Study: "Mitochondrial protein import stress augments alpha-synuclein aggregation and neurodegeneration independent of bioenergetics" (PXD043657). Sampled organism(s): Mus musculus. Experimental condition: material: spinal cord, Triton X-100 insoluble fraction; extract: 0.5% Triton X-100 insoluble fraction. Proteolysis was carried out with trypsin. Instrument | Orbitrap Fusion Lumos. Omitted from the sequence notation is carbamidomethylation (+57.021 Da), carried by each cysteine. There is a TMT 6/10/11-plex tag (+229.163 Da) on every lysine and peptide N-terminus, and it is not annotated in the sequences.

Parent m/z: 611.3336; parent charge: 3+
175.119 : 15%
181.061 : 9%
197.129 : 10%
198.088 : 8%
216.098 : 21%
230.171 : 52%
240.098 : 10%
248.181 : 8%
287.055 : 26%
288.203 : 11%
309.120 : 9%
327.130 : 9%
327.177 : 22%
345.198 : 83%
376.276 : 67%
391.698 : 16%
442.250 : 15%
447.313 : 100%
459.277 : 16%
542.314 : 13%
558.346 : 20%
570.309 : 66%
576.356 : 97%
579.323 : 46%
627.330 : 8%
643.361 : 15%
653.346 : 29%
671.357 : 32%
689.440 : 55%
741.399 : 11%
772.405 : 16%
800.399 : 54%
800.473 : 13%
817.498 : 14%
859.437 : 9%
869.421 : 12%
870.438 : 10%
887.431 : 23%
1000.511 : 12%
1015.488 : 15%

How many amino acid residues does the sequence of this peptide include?
Length: 12 residues.

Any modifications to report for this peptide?
No, there is none to report.

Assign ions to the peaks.
y1 +K 376.276
y2 +A 447.313
y3 +E 576.356
y4 +L 689.440
y5 +Q 817.498
b1 +D 345.198
b2 +P 442.250
b3 +Q 570.309
b4 +T 671.357
b5 +E 800.399
b6 +S 887.431
b7 +Q 1015.488
y3-18 558.346
y5-17 800.473
b4-18 653.346
b6-18 869.421
a3 542.314
a4 643.361
a5 772.405
a6 859.437
int SQ-18 198.088
int SQ 216.098
whole tag 230.171

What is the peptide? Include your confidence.
DPQTESQQLEAK
How sure: 99%

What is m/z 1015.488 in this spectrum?
The peak at m/z 1015.488 belongs to b7, i.e. the first 7 residues (DPQTESQ), charge 1+.